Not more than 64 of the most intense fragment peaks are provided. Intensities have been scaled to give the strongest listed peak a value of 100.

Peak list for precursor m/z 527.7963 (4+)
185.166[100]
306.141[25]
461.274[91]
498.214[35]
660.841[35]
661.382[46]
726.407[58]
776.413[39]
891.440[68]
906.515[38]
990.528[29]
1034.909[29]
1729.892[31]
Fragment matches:
- 461.274: y4
- 661.382: y6
- 776.413: y7
- 891.440: y8
- 990.528: y9
- 185.166: a2
Peptide: VIGIDHIKELVDDSITNVK, 0.90
PTMs: none; Formula: C93H158N24O31; Calculated mass: 2107.1525 Da; Precursor error: +1.7 ppm; Explained intensity: 60%; Bonds covered: 5 of 18; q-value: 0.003; Observed mass: 2107.156 Da; Order not fixed by the main ion series: V1-L10, S14-I15, T16-K19

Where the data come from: The sample originates from Mus musculus. The digest was prepared with trypsin. The mass spectrometer used was Orbitrap Exploris 480, with HCD as the fragmentation method.